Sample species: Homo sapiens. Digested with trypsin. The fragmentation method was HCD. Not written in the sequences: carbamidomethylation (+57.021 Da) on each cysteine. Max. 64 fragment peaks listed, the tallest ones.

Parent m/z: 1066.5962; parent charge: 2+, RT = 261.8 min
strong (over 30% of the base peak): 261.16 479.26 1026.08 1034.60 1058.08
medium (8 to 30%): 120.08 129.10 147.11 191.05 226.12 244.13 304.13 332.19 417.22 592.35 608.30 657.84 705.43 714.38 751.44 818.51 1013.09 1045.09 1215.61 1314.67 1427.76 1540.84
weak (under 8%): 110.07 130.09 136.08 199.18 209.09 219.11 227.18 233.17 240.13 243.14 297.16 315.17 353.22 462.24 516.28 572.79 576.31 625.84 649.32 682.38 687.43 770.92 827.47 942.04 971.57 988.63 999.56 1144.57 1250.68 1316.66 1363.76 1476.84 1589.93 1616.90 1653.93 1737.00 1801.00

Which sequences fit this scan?
(+43.01)-M(+15.99)LLVDELRDAVLLLFANK
Chance of being right: 0.99

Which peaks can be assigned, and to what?
120.08 is imm F, 129.10 is y1-H2O, 130.09 is y1-NH3, 147.11 is y1, 191.05 is b1, 199.18 is internal-LL-CO, 219.11 is internal-FA, 227.18 is internal-LL, 240.13 is b2-CH4SO, 243.14 is y2-H2O, 244.13 is y2-NH3, 261.16 is y2, 304.13 is b2, 315.17 is y3-NH3, 332.19 is y3, 353.22 is b3-CH4SO, 417.22 is b3, 462.24 is y4-NH3, 479.26 is y4, 516.28 is b4, 572.79 is b9++, 592.35 is y5, 608.30 is b10++, 649.32 is b11-NH3++, 657.84 is b11++, 705.43 is y6, 714.38 is b12++, 751.44 is y13++, 770.92 is b13++, 818.51 is y7, 827.47 is b14++, 971.57 is y17++, 988.63 is y9, 1034.60 is prec-CH4SO++, 1058.08 is prec-NH3++, 1144.57 is b9, 1215.61 is b10, 1250.68 is b11-CH4SO, 1314.67 is b11, 1363.76 is b12-CH4SO, 1427.76 is b12, 1476.84 is b13-CH4SO, 1540.84 is b13, 1589.93 is b14-CH4SO, 1616.90 is y14, 1653.93 is b14, 1737.00 is b15-CH4SO, 1801.00 is b15

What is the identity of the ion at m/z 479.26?
That's y4 at m/z 479.26, in other words the last 4 residues (FANK), charge 1+.

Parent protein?
ADP-ribosylation factor 4 (ARF4, P18085), residues 110 to 127.

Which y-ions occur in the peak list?
y1, y2, y3, y4, y5, y6, y7, y9, y13, y14 and y17.

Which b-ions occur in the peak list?
b1, b2, b3, b4, b9, b10, b11, b12, b13, b14 and b15.